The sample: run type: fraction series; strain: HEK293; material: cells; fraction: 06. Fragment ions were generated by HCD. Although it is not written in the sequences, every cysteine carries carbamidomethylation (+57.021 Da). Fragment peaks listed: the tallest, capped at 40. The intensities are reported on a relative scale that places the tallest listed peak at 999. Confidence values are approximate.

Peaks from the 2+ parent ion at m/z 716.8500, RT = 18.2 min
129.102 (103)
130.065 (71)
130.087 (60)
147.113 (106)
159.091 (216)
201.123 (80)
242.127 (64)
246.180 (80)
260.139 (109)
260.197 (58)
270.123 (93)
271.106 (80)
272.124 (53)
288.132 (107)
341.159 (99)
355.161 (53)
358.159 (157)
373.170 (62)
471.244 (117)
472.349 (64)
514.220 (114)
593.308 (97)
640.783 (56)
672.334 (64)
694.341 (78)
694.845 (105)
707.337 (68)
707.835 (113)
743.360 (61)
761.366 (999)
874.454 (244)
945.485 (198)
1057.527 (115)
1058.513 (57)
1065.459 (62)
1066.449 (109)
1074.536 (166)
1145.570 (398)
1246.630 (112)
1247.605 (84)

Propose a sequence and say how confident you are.
WTAEALPSAEETK, probability 99%

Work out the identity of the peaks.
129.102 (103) y1-18
130.065 (71) none
130.087 (60) y1-17
147.113 (106) y1
159.091 (216) imm. W
201.123 (80) none
242.127 (64) none
246.180 (80) none
260.139 (109) a2
260.197 (58) none
270.123 (93) b2-18
271.106 (80) none
272.124 (53) internal AEA
288.132 (107) b2
341.159 (99) b3-18
355.161 (53) none
358.159 (157) none
373.170 (62) internal TAEA
471.244 (117) none
472.349 (64) none
514.220 (114) none
593.308 (97) none
640.783 (56) none
672.334 (64) b6
694.341 (78) none
694.845 (105) none
707.337 (68) none
707.835 (113) precursor-18^2
743.360 (61) y7-18
761.366 (999) y7
874.454 (244) y8
945.485 (198) y9
1057.527 (115) none
1058.513 (57) none
1065.459 (62) none
1066.449 (109) none
1074.536 (166) y10
1145.570 (398) y11
1246.630 (112) y12
1247.605 (84) none